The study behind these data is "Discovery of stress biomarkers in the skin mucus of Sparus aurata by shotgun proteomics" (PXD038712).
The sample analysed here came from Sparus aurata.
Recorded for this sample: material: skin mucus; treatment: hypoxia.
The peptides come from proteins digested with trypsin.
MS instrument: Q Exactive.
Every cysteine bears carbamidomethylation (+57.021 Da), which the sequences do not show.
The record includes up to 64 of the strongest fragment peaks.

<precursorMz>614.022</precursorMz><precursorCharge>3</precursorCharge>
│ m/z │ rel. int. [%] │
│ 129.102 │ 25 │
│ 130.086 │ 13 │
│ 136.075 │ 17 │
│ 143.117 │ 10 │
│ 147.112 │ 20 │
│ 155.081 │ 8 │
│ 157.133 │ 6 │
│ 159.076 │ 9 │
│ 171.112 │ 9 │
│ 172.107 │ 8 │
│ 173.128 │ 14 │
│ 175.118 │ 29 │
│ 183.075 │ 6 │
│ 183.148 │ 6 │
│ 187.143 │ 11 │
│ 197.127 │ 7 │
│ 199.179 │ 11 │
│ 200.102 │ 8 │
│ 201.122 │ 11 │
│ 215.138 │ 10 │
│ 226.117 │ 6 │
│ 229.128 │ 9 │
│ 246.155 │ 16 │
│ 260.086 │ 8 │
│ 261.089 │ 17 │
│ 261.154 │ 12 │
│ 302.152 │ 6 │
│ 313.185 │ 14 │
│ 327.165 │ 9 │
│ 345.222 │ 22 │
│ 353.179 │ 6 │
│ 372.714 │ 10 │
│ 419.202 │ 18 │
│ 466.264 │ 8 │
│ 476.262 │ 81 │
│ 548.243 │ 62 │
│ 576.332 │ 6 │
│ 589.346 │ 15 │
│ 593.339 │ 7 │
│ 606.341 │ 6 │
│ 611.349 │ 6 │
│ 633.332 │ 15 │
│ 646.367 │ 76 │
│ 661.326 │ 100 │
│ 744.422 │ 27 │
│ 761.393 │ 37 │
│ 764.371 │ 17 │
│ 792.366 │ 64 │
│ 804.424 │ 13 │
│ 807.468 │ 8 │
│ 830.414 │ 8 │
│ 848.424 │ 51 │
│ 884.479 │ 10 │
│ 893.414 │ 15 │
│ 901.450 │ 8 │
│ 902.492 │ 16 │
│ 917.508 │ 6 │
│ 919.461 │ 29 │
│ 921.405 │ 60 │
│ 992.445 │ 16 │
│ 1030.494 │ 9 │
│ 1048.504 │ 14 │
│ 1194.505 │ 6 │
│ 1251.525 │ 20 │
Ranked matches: {"QALLGAGLTLGTPATTINK": "high"}
Modifications: none
Calculated monoisotopic mass: 1839.0466 Da
Share of listed intensity explained: 17%
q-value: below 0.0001
Protein match: acetyl-CoA C-acetyltransferase (ACAT1, A0A671W9A2)
Protein's organism: Sparus aurata
Measured neutral mass: 1839.044 Da
Residues the ladder does not order: Q1-A2, L4-G7, L8-L10, G11-T12, P13-A14, T15-I17
Marked peaks: 147.112 = y1+; 261.154 = y2+; 576.332 = y5+; 744.422 = y7+; 372.714 = y7++; 902.492 = y9+; 200.102 = b2+; 313.185 = b3+; 611.349 = b7+; 129.102 = y1-H2O+; 130.086 = y1-NH3+; 884.479 = y9-H2O+; 183.075 = b2-NH3+; 466.264 = b5-NH3+; 593.339 = b7-H2O+; 807.468 = b9-H2O+; 172.107 = a2+
Likely co-fragmented peptide: RFDEIMEASDGIMVAR (3+), giving 175.118 = y1+; 246.155 = y2+; 345.222 = y3+; 419.202 = b3+; 476.262 = y4+; 548.243 = b4+; 589.346 = y5+; 646.367 = y6+; 661.326 = b5+; 761.393 = y7+; 792.366 = b6+; 848.424 = y8+; 919.461 = y9+; 921.405 = b7+; 992.445 = b8+; 1048.504 = y10+; 1194.505 = b10+; 1251.525 = b11+